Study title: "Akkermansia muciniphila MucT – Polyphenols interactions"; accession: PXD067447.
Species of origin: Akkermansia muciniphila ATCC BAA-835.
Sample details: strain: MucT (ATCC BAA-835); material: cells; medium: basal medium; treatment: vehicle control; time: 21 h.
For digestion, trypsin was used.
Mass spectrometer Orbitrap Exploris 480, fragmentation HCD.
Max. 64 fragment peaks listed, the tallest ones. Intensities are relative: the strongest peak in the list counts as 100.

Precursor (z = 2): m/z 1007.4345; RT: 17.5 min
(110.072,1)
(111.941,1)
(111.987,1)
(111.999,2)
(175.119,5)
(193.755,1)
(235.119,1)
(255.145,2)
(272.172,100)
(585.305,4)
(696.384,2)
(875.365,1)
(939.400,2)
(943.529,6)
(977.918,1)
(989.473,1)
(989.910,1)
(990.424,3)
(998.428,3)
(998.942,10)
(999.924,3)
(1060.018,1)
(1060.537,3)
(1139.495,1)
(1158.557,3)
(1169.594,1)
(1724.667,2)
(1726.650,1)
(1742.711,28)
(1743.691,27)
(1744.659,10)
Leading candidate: HPEIMEMRDETEEDPR
Confidence in the match: 90%
PTMs: none
Monoisotopic mass: 2012.8568 Da
Explained intensity: 62%
Bonds covered: 4 of 15
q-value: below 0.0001
From protein: Succinate--CoA ligase [ADP-forming] subunit beta (sucC, B2UMH5)
Location: 233-248
Measured neutral mass: 2012.854 Da
Order taken from the database: H1-P2, E3-D9, E10-D14
Peak labels: immonium H at 110.072; y1 at 175.119; b2 at 235.119; y2-17 at 255.145; y2 at 272.172; y7 at 875.365; precursor-18^2 at 998.428; b9 at 1139.495; b14 at 1742.711